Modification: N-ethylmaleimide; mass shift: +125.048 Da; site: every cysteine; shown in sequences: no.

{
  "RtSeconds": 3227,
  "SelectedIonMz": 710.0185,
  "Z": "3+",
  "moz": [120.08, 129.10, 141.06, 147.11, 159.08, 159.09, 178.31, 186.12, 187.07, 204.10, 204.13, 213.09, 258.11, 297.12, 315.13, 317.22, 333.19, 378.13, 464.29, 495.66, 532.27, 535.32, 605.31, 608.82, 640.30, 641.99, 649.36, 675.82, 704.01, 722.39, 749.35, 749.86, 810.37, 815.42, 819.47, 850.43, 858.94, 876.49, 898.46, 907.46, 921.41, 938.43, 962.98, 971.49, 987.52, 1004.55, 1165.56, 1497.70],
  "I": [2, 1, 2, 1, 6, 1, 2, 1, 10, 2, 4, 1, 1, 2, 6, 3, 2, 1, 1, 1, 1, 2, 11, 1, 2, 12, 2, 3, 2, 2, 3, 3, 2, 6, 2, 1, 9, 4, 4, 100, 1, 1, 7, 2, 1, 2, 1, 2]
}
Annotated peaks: 147.11 y1 +K; 204.13 y2 +G; 317.22 y3 +L; 464.29 y4 +F; 535.32 y5 +A; 649.36 y6 +N; 819.47 y8 +GL; 876.49 y9 +G; 1004.55 y10 +Q; 608.82 y12 2+ +PD; 722.39 y14 2+ +RA; 815.42 y16 2+ +GE; 858.94 y17 2+ +S; 907.46 y18 2+ +P; 605.31 y18 3+; 971.49 y19 2+ +Q; 187.07 b2 +GE; 315.13 b3 +Q; 129.10 y1-H2O; 186.12 y2-H2O; 987.52 y10-NH3; 850.43 y17-NH3 2+; 898.46 y18-H2O 2+; 297.12 b3-H2O; 159.08 a2; 704.01 precursor-H2O 3+; 213.09 internal PD; 258.11 internal EQ; 120.08 F immonium
Top candidate: GEQPSGERAPDQGGLNAFLGK - very high, 99%
Explained intensity: 80%; Backbone bonds with an ion: 15 of 20; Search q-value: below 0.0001; From protein: DNA ligase (FGENESH: predicted gene_15.148, A0A0K3CUP6); Species: Rhodotorula toruloides

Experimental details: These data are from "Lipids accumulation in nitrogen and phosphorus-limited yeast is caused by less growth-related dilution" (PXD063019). The study's record names Yarrowia lipolytica and Rhodotorula toruloides. Recorded for this sample: strain: IFO0880; material: cells; method: label-free data-dependent acquisition, Orbitrap Fusion Lumos. Protease for the digest: trypsin. Precursors were fragmented using HCD.